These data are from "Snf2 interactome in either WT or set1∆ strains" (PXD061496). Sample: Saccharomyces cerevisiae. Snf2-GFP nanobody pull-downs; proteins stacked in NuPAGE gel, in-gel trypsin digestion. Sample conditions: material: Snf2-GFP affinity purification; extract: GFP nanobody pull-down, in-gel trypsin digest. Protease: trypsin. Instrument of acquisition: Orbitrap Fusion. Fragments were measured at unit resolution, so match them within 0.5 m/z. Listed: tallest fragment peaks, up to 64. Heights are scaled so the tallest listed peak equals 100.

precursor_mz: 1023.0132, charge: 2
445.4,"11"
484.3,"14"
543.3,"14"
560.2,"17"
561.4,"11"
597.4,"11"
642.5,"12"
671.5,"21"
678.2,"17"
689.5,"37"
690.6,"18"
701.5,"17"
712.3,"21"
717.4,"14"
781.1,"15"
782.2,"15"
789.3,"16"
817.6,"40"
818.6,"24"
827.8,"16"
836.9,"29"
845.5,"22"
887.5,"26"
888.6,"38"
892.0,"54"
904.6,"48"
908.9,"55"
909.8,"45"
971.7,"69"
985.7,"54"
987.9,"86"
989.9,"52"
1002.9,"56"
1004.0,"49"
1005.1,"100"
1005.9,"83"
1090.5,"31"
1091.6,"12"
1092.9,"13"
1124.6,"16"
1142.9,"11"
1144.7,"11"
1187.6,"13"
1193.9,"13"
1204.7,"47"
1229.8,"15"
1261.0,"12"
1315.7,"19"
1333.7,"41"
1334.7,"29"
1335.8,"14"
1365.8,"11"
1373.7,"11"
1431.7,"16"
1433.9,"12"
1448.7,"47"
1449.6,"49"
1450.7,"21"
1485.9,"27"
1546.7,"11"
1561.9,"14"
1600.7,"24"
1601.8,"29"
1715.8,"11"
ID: no reliable match
Neutral mass: 2044.012 Da